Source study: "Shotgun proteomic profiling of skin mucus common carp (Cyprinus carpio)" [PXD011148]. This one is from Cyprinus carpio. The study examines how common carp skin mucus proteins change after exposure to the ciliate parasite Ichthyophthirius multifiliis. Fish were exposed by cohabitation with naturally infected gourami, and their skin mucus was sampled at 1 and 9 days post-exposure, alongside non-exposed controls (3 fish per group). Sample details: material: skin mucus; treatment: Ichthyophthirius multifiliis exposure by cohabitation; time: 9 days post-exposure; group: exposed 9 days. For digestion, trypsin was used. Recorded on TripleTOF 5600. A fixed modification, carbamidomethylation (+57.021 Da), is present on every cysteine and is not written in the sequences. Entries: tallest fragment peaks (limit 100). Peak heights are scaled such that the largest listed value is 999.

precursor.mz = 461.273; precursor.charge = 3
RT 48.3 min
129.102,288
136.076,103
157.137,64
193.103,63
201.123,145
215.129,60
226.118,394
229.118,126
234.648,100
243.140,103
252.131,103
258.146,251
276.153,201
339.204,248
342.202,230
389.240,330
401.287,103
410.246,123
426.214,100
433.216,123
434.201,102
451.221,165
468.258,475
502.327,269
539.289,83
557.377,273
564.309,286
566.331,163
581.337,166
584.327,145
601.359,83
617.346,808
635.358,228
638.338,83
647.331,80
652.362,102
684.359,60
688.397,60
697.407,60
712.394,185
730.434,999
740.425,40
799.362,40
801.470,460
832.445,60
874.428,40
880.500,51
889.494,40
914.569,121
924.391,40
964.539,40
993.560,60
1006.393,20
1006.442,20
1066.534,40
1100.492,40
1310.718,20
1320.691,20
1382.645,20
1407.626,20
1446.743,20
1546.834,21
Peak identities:
276.153 → y2
389.240 → y3
502.327 → y4
617.346 → y5
730.434 → y6
801.470 → y7
914.569 → y8
243.140 → b2
468.258 → b4
581.337 → b5
880.500 → b8
993.560 → b9
129.102 → y1-H2O
258.146 → y2-H2O
226.118 → b2-NH3
451.221 → b4-NH3
564.309 → b5-NH3
635.358 → b6-NH3
201.123 → internal LD-CO
229.118 → internal LD
339.204 → internal PQL
342.202 → internal LDL
Interpretation: NKPQLALDLLEK
Confidence in the match: high, 99%
PTMs: none | Calculated monoisotopic mass: 1380.7977 Da | Intensity explained: 68% | Backbone bonds with an ion: 8 of 11 | Species: Cyprinus carpio | Neutral mass: 1380.797 Da | Stretches of unproven order: N1-K2, P3-Q4, E11-K12